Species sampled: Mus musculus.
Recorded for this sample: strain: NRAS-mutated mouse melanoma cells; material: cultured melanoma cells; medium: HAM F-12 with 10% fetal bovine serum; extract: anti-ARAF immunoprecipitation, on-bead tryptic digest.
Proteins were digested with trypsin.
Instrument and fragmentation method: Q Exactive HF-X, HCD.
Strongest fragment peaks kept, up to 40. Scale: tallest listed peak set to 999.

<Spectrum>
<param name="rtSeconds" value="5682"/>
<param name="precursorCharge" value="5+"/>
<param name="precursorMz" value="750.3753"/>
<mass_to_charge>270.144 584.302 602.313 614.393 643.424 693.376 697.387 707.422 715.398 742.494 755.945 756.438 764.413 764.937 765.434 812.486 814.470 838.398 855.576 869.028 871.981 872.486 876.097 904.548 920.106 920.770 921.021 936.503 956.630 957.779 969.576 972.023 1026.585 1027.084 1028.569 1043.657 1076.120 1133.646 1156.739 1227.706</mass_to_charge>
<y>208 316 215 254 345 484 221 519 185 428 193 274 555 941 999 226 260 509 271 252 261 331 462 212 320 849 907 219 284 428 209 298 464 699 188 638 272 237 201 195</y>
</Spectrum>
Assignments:
| m/z | ion |
|---|---|
| 693.376 | y7 |
| 764.413 | y8 |
| 838.398 | b23+++ |
| 876.097 | b24+++ |
| 957.779 | b26+++ |
| 707.422 | b7-H2O |
| 584.302 | b12-NH3++ |
Putative IDs:
  AAREALLSSAVDHGSDEARFWQDLMNIAGTTLSSK - 60%